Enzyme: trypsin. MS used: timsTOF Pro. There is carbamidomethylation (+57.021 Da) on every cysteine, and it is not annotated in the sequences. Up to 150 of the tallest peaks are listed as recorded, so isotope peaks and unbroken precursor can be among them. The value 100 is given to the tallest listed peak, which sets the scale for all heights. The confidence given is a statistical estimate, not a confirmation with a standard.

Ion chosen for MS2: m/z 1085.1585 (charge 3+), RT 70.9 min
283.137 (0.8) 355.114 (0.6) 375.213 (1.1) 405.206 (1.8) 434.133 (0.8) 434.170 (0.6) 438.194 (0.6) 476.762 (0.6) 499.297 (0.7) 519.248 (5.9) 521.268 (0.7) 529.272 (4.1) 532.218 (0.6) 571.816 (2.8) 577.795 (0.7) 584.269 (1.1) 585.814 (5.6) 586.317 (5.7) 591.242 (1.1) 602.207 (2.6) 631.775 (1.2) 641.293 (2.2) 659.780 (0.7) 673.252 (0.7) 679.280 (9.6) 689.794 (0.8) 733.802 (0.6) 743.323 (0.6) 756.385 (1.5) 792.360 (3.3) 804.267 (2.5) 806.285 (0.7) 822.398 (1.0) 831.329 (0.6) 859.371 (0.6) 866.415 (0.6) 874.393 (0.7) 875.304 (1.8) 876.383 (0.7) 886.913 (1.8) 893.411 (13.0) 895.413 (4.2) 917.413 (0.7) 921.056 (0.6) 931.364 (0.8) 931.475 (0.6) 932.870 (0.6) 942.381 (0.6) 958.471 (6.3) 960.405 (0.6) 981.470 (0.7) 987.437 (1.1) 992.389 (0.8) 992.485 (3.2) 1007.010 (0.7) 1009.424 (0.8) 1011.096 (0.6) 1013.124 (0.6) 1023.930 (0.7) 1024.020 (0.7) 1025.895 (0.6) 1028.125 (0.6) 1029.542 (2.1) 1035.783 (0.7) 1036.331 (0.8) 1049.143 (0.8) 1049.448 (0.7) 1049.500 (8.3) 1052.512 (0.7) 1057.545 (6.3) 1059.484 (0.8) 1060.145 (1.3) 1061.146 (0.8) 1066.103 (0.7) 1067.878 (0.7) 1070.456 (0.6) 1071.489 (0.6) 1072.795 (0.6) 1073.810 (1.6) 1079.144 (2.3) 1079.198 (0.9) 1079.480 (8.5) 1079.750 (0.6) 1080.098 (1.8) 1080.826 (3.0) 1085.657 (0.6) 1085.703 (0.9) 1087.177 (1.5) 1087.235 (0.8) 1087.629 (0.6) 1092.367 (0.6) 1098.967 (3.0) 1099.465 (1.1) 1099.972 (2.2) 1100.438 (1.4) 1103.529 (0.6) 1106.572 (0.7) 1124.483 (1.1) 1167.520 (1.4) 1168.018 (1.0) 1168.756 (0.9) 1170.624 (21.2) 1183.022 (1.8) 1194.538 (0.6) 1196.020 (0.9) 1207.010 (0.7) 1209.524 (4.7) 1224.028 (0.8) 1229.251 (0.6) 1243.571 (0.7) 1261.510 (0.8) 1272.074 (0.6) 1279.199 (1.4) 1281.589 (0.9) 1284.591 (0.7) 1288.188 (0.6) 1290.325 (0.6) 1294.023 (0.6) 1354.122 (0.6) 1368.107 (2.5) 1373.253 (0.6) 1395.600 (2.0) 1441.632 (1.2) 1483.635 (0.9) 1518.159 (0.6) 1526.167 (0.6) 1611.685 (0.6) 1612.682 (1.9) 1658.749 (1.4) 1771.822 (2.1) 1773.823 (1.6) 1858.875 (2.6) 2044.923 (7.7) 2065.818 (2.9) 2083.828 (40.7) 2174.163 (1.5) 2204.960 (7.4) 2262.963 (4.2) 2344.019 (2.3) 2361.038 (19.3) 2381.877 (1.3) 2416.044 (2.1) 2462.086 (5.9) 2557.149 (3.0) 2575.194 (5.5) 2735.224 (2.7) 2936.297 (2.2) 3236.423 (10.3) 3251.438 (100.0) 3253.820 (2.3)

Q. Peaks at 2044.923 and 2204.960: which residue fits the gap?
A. Between the peaks lies a gap of 160.037, matching cysteine (C) with carbamidomethylation, for which the residue mass is 160.031.

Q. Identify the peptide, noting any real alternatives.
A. AFRPGLSDNVIPEDMESDACGVTLCNSNGK
Estimated probability: 0.99
Other possibilities: n/a

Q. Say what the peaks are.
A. y4+ (405.21) | y5+ (519.25) | y6+ (679.28) | y7+ (792.36) | y8+ (893.41) | y9+ (992.49) | y10+ (1049.50) | y11+ (1209.52) | y13+ (1395.60) | y15+ (1611.69) | y19+ (2083.83) | y20++ (1098.97) | y28++ (1518.16) | b3+ (375.21) | b9+ (958.47) | b10+ (1057.55) | b10++ (529.27) | b11+ (1170.62) | b11++ (585.81) | b14++ (756.39) | b16+ (1771.82) | b17+ (1858.88) | b18++ (987.44) | b19+ (2044.92) | b20+ (2204.96) | b22+ (2361.04) | b23+ (2462.09) | b24+ (2575.19) | b25+ (2735.22) | b25++ (1368.11) | b27+ (2936.30) | y8-NH3+ (876.38) | y12-H2O++ (631.78) | y13-NH3++ (689.79) | y19-H2O+ (2065.82) | b22-NH3+ (2344.02) | b24-H2O+ (2557.15) | a10+ (1029.54) | precursor-H2O+++ (1079.14) | precursor-NH3+++ (1079.48) | SDAC internal (434.13) | PGLSDN internal (584.27) | PEDME internal (602.21) | b11++ isotope (586.32) | y20++ isotope (1099.47) | y20++ 2nd isotope (1099.97)